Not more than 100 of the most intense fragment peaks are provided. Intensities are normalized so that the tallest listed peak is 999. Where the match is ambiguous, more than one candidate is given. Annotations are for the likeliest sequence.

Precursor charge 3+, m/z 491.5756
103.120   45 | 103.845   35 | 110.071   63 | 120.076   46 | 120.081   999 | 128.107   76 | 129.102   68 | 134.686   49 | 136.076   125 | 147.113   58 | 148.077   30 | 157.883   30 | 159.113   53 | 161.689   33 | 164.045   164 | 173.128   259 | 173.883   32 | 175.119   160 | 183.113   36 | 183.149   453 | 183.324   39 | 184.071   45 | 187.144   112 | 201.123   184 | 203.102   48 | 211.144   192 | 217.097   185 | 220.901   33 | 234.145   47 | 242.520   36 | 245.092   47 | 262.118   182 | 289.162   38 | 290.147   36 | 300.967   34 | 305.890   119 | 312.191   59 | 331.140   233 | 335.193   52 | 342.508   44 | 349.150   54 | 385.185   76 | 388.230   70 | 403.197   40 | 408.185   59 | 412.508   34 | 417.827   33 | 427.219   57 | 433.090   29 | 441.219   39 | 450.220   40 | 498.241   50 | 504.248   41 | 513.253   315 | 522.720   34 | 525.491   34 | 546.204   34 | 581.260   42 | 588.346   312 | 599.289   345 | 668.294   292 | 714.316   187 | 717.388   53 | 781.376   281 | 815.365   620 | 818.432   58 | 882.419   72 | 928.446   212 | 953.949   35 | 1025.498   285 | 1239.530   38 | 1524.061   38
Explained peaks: 175.119: y1 +R | 441.219: y3 +HE | 498.241: y4 +G | 599.289: y5 +T | 714.316: y6 +D | 815.365: y7 +T | 408.185: y7++ | 928.446: y8 +L | 1025.498: y9 +P | 513.253: y9++ | 262.118: b2 +FN | 349.150: b3 +S | 504.248: y9-H2O++ | 245.092: b2-NH3 | 331.140: b3-H2O | 183.149: internal-PL-CO | 211.144: internal-PL | 312.191: internal-PLT | 427.219: internal-PLTD | 110.071: imm H | 120.081: imm F
Interpretation: FNSVPLTDTGHER (99%)
Mods: none | Molecular formula: C63H97N19O22 | Calculated monoisotopic mass: 1471.7056 Da | Organism: Homo sapiens | Residues whose order the peaks leave open: F1-N2, H11-E12

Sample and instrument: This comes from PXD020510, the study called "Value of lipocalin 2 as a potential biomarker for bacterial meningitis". Organism of origin: Homo sapiens. Recorded for this sample: material: cerebrospinal fluid. Digestion of the proteins employed trypsin. MS instrument: Q Exactive HF.